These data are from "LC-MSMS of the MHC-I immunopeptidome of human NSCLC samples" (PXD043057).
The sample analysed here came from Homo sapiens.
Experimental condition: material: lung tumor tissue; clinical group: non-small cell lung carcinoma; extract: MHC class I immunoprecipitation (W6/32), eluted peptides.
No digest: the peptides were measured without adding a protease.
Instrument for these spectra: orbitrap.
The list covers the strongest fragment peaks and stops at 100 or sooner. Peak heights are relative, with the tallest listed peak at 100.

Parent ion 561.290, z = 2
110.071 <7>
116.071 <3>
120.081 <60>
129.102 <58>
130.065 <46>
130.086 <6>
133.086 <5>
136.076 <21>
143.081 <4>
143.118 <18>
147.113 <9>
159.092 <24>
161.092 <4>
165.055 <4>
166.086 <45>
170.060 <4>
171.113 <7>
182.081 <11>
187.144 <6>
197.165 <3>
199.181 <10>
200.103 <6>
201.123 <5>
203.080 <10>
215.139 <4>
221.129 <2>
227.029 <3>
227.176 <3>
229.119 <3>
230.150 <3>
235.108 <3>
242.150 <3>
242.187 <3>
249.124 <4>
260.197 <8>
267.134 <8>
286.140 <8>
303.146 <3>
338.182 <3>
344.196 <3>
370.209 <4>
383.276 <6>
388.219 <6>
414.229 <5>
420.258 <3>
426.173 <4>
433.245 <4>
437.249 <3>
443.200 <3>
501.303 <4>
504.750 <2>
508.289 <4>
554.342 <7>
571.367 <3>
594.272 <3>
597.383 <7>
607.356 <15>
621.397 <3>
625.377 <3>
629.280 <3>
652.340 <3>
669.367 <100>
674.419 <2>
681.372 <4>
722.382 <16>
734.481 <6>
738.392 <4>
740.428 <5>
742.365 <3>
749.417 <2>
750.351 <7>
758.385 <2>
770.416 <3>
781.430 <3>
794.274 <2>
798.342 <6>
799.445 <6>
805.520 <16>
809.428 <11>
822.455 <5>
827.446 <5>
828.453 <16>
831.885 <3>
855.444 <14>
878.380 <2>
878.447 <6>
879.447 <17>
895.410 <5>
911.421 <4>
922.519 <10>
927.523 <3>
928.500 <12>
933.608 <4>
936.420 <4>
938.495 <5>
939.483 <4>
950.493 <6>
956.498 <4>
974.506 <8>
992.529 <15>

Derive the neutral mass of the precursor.
Neutral mass: 1120.565 Da; formula: (m/z − 1.00728) × 2.

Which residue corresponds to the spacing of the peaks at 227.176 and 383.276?
Observed difference: 156.100. Matching residue: arginine (R). Residue mass: 156.101.

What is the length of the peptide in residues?
It contains 9 residues.

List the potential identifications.
- LIRNGDWTF (prob. 0.99)

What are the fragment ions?
120.081: F immonium
159.092: W immonium
166.086: y1
199.181: a2
227.176: b2
249.124: y2-18
267.134: y2
383.276: b3
443.200: int RNGD
504.750: y8^2
554.342: b5
652.340: b6-17
669.367: b6
855.444: b7
878.380: y7-17
895.410: y7
928.500: a8
956.498: b8

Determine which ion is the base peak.
Identity of m/z 669.367: b6 - the first 6 residues (LIRNGD), charge 1+.

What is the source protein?
HLA class II histocompatibility antigen, DP beta 1 chain (HLA-DPB1, P04440), residues 174 to 182; number of other genes with the same peptide: 2.

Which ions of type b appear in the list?
b2, b3, b5, b6, b7 and b8.

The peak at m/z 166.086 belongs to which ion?
It is y1 at m/z 166.086: the last residue (F), charge 1+.